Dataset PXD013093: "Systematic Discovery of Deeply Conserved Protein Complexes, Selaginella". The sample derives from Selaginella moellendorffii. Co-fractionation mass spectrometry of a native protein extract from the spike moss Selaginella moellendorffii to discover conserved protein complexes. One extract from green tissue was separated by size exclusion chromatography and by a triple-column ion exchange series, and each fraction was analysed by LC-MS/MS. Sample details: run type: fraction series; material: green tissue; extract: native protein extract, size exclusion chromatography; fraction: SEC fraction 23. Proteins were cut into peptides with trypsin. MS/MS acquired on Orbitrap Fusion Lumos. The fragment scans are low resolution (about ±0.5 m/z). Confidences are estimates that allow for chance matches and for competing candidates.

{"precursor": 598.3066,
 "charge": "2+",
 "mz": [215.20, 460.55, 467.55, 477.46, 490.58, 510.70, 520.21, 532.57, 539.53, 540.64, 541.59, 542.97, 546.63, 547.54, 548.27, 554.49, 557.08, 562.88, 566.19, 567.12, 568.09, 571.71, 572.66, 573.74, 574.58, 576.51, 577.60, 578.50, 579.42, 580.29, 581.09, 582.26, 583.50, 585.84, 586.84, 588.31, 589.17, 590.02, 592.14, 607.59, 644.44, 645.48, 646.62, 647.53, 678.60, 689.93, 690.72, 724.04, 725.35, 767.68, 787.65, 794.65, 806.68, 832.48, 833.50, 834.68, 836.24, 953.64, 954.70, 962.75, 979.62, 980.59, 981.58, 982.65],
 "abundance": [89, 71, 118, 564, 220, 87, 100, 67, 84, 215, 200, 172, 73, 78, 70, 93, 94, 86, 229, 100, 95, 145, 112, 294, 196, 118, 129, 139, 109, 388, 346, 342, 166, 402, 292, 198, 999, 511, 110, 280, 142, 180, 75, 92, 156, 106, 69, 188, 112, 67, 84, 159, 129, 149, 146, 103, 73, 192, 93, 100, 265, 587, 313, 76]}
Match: LEM[Oxidation]QAPYISK (0.99)
Modifications: oxidation on M3; Chemical formula: C53H86N12O17S; Calculated mass: 1194.5955 Da; Error: +2.7 ppm; Observed mass: 1194.599 Da; Residues the ladder does not order: L1-E2, P6-I8, S9-K10
What each peak is: 215.20 [a2], 477.46 [y8²⁺], 607.59 [y5], 678.60 [y6], 806.68 [y7], 832.48 [b7-NH3], 953.64 [y8], 954.70 [y8 M+1], 962.75 [b8]